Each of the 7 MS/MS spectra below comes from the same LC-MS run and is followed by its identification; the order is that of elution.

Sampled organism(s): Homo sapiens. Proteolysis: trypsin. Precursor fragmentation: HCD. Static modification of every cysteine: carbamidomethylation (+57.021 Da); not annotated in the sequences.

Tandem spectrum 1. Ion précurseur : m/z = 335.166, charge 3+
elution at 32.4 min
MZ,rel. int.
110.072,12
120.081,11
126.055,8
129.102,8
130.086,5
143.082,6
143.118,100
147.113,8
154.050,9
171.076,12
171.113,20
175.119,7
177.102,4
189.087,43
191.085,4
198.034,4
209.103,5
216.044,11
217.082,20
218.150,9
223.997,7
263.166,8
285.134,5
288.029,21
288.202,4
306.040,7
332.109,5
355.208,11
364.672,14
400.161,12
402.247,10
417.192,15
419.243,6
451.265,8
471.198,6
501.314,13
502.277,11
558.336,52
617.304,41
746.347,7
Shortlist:
1. GLSEDFHAK: 0.99
Assigned peaks: [(143.12, "a(2)"), (189.09, "int(SE-CO)"), (617.30, "y(5)"), (217.08, "int(SE)"), (171.11, "b(2)"), (417.19, "y(7)^2"), (364.67, "y(6)-H2O^2"), (400.16, "int(DFH)"), (110.07, "Imm-H"), (355.21, "y(3)"), (120.08, "Imm-F"), (502.28, "y(4)"), (218.15, "y(2)"), (129.10, "y(1)-H2O"), (147.11, "y(1)"), (746.35, "y(6)"), (471.20, "int(DFHA)"), (209.10, "int(HA)"), (285.13, "int(FH)"), (130.09, "y(1)-NH3"), (332.11, "int(SED)")]

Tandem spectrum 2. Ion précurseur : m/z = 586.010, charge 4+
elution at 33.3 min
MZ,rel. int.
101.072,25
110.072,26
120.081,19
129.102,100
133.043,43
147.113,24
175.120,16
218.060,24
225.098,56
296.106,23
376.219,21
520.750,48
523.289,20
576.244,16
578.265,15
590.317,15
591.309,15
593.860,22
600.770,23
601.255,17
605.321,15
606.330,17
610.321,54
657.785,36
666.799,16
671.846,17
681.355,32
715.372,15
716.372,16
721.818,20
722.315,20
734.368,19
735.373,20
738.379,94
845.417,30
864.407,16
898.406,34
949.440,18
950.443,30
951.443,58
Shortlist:
1. SHTGERPFQCNQCGASFTQK picked at isotope +1: 0.85
2. SHTGERPFQCNQ[Deamidated]CGASFTQK: 0.05
Assigned peaks (first sequence): [(129.10, "y(1)-H2O"), (738.38, "y(7)"), (225.10, "b(2)"), (610.32, "y(5)"), (520.75, "b(9)^2"), (133.04, "Imm-C(cam)"), (657.79, "b(11)^2"), (898.41, "y(8)"), (681.36, "y(6)"), (110.07, "Imm-H"), (101.07, "Imm-Q"), (218.06, "int(CG)"), (147.11, "y(1)"), (600.77, "b(10)^2"), (376.22, "y(3)"), (722.32, "b(12)^2 M+1"), (721.82, "b(12)^2"), (523.29, "y(4)"), (120.08, "Imm-F")]

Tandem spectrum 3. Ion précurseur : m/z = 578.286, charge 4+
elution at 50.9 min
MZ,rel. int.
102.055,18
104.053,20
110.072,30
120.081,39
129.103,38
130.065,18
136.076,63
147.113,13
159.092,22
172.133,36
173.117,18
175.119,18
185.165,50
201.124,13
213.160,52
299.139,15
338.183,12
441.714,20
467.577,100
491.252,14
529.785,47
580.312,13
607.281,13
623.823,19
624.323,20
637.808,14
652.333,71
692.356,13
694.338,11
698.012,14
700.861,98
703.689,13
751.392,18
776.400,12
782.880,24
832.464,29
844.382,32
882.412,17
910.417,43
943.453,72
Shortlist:
1. GGSGLSHAGWPGSTPSVSDLERR: 0.90
Assigned peaks: [(467.58, "y(13)^3"), (700.86, "y(13)^2"), (652.33, "y(12)^2"), (529.79, "y(9)^2"), (910.42, "b(10)"), (110.07, "Imm-H"), (159.09, "Imm-W"), (624.32, "y(11)^2 M+1"), (623.82, "y(11)^2"), (175.12, "y(1)"), (102.06, "Imm-E"), (703.69, "y(20)^3"), (580.31, "y(10)^2"), (201.12, "int(LS)"), (338.18, "int(LSH)")]

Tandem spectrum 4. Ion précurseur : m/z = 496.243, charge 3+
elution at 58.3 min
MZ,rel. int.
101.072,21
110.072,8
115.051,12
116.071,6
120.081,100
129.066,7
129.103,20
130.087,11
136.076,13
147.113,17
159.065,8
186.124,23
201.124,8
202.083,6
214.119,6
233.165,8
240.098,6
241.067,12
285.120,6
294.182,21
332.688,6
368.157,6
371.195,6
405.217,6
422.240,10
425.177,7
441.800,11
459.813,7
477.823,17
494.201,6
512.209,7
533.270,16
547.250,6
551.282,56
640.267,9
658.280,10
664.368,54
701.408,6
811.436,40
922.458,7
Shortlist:
1. GGSTTGSQFLEQFK: 0.99
Assigned peaks: [(120.08, "Imm-F"), (551.28, "y(4)"), (664.37, "y(5)"), (811.44, "y(6)"), (101.07, "Imm-Q"), (294.18, "y(2)"), (129.10, "y(1)-H2O"), (147.11, "y(1)"), (533.27, "y(4)-H2O"), (115.05, "b(2)"), (130.09, "y(1)-NH3"), (422.24, "y(3)"), (658.28, "b(8)-H2O"), (371.20, "int(LEQ)"), (332.69, "y(5)^2"), (405.22, "y(3)-NH3"), (285.12, "b(4)-H2O"), (202.08, "b(3)")]

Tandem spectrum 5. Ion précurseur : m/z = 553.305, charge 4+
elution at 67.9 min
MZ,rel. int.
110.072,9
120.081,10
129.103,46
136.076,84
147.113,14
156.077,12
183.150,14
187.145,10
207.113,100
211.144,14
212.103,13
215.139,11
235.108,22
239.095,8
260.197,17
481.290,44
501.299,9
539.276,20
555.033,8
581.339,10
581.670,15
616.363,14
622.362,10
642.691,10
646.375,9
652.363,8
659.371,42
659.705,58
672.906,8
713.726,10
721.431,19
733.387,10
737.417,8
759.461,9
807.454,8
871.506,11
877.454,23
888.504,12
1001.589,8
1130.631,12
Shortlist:
1. AYSFKEQIIELELKEEIK: 0.99
Assigned peaks: [(207.11, "a(2)"), (136.08, "Imm-Y"), (659.71, "y(16)^3 M+1"), (129.10, "y(1)-H2O"), (659.37, "y(16)^3"), (235.11, "b(2)"), (260.20, "y(2)"), (581.67, "y(14)^3 M+1"), (147.11, "y(1)"), (888.50, "y(7)"), (1130.63, "y(9)"), (871.51, "y(14)^2"), (581.34, "y(14)^3"), (120.08, "Imm-F"), (622.36, "y(10)^2"), (713.73, "y(17)^3"), (646.38, "y(5)"), (759.46, "y(6)"), (501.30, "y(8)^2"), (807.45, "y(13)^2"), (1001.59, "y(8)")]

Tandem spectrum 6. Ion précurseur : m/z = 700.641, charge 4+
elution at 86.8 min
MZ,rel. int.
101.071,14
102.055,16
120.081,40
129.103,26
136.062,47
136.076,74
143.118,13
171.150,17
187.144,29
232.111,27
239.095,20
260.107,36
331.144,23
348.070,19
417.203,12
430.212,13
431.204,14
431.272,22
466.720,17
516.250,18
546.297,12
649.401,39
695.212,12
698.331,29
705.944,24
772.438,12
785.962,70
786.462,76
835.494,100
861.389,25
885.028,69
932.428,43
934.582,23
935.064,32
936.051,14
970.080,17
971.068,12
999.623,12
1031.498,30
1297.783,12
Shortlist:
1. CVAVGPGGYAVVVCIGQIVLLKDQRK: 0.99
Assigned peaks: [(835.49, "y(14)^2"), (786.46, "y(13)^2 M+1"), (136.08, "Imm-Y"), (785.96, "y(13)^2"), (885.03, "y(15)^2"), (932.43, "b(10)"), (649.40, "y(11)^2"), (260.11, "b(2)"), (1031.50, "b(11)"), (698.33, "b(8)"), (232.11, "a(2)"), (129.10, "y(1)-H2O"), (861.39, "b(9)"), (705.94, "y(12)^2"), (331.14, "b(3)"), (431.27, "y(3)"), (970.08, "y(17)^2"), (101.07, "Imm-Q"), (430.21, "b(4)"), (546.30, "y(4)"), (999.62, "y(8)")]

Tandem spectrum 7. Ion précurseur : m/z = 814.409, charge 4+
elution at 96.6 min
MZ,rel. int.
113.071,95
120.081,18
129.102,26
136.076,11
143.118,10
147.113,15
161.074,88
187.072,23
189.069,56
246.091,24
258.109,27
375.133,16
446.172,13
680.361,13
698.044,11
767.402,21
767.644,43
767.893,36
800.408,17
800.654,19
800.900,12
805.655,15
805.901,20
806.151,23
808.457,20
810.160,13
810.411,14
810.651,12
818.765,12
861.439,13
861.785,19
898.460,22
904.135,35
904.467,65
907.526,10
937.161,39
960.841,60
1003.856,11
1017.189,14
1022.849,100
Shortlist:
1. GMGEAVQEFVDKEEKDAIEELVKYQLEK: 0.90
Assigned peaks: [(1022.85, "y(26)^3"), (161.07, "a(2)"), (904.47, "y(22)^3 M+1"), (960.84, "y(24)^3"), (189.07, "b(2)"), (937.16, "y(23)^3"), (904.14, "y(22)^3"), (258.11, "int(QE)"), (129.10, "y(1)-H2O"), (246.09, "b(3)"), (187.07, "int(GE)"), (808.46, "y(6)"), (120.08, "Imm-F"), (375.13, "b(4)"), (147.11, "y(1)"), (810.41, "precursor-NH3^4 M+1"), (680.36, "y(5)"), (861.44, "y(21)^3"), (446.17, "b(5)"), (810.16, "precursor-NH3^4"), (1003.86, "y(25)^3"), (136.08, "Imm-Y"), (698.04, "y(17)^3"), (907.53, "y(7)")]